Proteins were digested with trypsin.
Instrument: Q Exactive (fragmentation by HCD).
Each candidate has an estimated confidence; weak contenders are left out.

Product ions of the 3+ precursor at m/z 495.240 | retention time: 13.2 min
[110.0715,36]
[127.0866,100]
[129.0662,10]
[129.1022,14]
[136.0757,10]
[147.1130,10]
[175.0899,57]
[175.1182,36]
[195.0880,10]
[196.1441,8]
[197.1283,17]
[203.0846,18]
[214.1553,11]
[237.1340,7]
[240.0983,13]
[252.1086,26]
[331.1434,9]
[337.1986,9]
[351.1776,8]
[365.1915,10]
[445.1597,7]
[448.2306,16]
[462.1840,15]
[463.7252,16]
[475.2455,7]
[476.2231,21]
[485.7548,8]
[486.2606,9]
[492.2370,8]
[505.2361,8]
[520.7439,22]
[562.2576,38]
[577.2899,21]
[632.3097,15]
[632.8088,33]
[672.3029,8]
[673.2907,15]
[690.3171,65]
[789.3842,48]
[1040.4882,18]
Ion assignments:
y1 175.1182
y4 505.2361
y5 562.2576
y6 690.3171
y7 789.3842
y8++ 463.7252
y9++ 492.2370
y10 1040.4882
y10++ 520.7439
y11++ 577.2899
b2 203.0846
b3 331.1434
y6-H2O 672.3029
y6-NH3 673.2907
y12-H2O++ 632.3097
y12-NH3++ 632.8088
a2 175.0899
int. GH 195.0880
int. HV 237.1340
int. GGH 252.1086
int. GGHV 351.1776
int. HVQ 365.1915
Imm-H 110.0715
Sequence: AMQLGGHVQGSNER
Est. probability: 0.99
Calculated monoisotopic mass: 1482.6998 Da
Explained intensity: 65%
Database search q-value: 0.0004